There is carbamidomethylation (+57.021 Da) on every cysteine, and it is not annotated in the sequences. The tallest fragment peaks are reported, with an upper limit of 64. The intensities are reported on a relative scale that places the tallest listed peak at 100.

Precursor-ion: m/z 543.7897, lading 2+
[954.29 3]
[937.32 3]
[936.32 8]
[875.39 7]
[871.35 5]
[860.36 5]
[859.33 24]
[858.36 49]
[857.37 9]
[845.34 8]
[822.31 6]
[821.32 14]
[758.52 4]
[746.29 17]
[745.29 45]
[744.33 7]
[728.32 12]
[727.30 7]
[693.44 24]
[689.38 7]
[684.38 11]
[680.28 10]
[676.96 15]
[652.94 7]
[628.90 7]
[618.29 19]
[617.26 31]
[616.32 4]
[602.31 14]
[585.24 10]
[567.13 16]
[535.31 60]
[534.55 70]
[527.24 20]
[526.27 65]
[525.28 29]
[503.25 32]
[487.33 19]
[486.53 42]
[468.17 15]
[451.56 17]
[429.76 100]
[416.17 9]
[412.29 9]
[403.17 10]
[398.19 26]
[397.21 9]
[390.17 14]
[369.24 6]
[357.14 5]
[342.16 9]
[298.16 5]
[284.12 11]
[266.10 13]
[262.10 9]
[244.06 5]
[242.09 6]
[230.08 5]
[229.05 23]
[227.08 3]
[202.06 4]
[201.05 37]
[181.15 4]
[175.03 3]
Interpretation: DILQDVHDK[Label:2H(4)]
How sure: almost certain
Modified residues: a SILAC label on K9
Molecular formula: C46H71[2H]4N13O17
Monoisotopic mass: 1085.5655 Da
Mass error: -0.6 ppm
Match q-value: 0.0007
Taxon: Homo sapiens
Ion assignments:
266.10 y2
403.17 y3
617.26 y5
745.29 y6
858.36 y7
429.76 y7 2+
486.53 y8 2+
229.05 b2
342.16 b3
585.24 b5
684.38 b6
821.32 b7
936.32 b8
727.30 y6-H2O
728.32 y6-NH3
567.13 b5-H2O
201.05 a2
534.55 precursor-H2O 2+
746.29 y6 M+1
822.31 b7 M+1
859.33 y7 M+1
937.32 b8 M+1

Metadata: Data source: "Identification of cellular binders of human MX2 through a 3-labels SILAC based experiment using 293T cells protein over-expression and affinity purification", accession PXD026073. The origin of the sample is Homo sapiens. Experimental condition: strain: 293T; material: cell lysate; extract: streptavidin affinity purification. The protease used was trypsin. Spectra were acquired on LTQ Orbitrap Velos. Fragment tolerance: 0.5 m/z.